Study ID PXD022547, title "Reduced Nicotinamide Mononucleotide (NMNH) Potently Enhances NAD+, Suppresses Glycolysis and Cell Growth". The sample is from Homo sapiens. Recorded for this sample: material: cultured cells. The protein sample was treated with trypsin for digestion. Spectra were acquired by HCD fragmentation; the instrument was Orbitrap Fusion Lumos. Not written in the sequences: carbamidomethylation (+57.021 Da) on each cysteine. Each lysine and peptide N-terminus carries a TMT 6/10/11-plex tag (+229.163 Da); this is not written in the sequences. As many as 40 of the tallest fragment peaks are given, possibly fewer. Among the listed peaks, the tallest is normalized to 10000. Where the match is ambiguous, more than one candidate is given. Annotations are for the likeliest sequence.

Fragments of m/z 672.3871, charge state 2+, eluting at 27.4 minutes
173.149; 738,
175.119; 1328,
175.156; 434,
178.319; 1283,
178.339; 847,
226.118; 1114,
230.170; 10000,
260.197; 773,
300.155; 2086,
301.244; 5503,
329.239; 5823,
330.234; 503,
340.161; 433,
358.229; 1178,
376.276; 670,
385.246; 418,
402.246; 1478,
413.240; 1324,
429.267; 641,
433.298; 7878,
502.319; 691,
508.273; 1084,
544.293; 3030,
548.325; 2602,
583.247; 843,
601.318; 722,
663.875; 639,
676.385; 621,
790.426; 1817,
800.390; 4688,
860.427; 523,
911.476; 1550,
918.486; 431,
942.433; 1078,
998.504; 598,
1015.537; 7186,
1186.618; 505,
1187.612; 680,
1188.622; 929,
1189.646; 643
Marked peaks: 376.276 y1; 433.298 y2; 548.325 y3; 676.385 y4; 790.426 y5; 918.486 y6; 1015.537 y7; 508.273 y7++; 329.239 b1; 911.476 b6; 998.504 y7-NH3; 301.244 a1; 663.875 precursor-NH3++; 226.118 internal-PQ; 340.161 internal-PQN; 583.247 internal-PQNQN(+0.98); 230.170 intact tag
Best hit: VPQNQN(+0.98)GK
Reliability: 99%
Theoretical neutral mass: 1342.7611 Da
Error: -1.0 ppm
Protein match: Nucleolin (NCL, P19338)
Protein positions: 514-521
Precursor neutral mass: 1342.760 Da